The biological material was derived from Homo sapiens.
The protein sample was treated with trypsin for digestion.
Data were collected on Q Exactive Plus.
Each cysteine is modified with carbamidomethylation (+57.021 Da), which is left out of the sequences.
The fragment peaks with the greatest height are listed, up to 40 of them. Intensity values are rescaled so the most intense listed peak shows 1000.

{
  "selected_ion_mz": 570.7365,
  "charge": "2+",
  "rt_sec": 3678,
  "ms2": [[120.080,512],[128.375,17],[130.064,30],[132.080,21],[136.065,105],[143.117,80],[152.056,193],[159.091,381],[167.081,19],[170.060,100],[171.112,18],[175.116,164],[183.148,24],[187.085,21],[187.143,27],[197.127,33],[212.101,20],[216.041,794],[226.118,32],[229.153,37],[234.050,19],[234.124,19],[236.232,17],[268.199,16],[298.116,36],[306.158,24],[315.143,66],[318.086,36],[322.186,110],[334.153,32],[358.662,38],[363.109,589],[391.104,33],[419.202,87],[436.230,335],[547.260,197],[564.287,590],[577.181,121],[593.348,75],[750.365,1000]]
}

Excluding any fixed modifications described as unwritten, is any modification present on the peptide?
Yes; phosphorylation on Y1.

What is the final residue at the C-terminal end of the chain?
Arginine, R.

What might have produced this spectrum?
Y[+79.9663]FWQNFR
Posterior probability: 0.99
Alternative assignments: -

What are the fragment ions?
[(175.116, "y1"), (322.186, "y2"), (436.230, "y3"), (564.287, "y4"), (750.365, "y5"), (391.104, "b2"), (577.181, "b3"), (419.202, "y3-NH3"), (547.260, "y4-NH3"), (216.041, "a1"), (363.109, "a2"), (306.158, "int. FW-CO"), (315.143, "int. WQ"), (334.153, "int. FW"), (120.080, "imm(F)"), (159.091, "imm(W)")]

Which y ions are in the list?
y1, y2, y3, y4 and y5.